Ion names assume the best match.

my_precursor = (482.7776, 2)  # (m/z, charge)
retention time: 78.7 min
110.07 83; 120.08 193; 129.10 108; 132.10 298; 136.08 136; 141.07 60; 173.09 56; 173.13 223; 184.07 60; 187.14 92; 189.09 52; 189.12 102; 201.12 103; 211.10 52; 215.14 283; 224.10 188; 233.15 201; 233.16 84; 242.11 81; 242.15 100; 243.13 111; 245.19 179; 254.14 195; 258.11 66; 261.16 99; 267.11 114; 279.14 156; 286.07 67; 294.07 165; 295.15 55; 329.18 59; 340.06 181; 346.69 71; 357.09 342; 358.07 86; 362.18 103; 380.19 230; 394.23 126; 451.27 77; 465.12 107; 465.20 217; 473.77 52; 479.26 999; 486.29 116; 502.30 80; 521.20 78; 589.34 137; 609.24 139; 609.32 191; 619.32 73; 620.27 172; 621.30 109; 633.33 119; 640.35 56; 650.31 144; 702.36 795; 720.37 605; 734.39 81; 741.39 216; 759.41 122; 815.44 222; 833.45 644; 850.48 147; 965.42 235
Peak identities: {"y1": 132.10, "y2": 245.19, "y5": 486.29, "b2": 267.11, "b3": 380.19, "b4": 479.26, "b6": 633.33, "b7": 720.37, "b8": 833.45, "b3-18": 362.18, "b7-18": 702.36, "b8-18": 815.44, "a4": 451.27, "p-18^2": 473.77, "int(SL-28)": 173.13, "int(SL)": 201.12, "int(EI-28)": 215.14, "int(PGS-18)": 224.10, "int(PGS)": 242.11, "int(EI)": 243.13, "imm. H": 110.07}
Suggested sequence: HEIVPGSLI
Probability correct: 0.99
Elemental formula: C44H73N11O13; Theoretical neutral mass: 963.5389 Da; Precursor mass error: +1.8 ppm; Matched intensity: 52%; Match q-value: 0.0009; Protein: Serine/threonine-protein kinase RIO2 (RIOK2, Q9BVS4); Residues: 30-38; Organism: Homo sapiens; Observed mass: 963.541 Da; Stretches of unproven order: H1-E2, P5-G6

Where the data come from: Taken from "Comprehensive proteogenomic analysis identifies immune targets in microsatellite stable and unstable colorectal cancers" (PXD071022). This one is from Homo sapiens. Conditions of this sample: material: primary tumor tissue (large intestine); clinical group: mucinous adenocarcinoma; extract: HLA class I peptides (W6/32 immunoprecipitation). The experiment did not involve protease digestion of the sample. Acquisition was done on Orbitrap Ascend.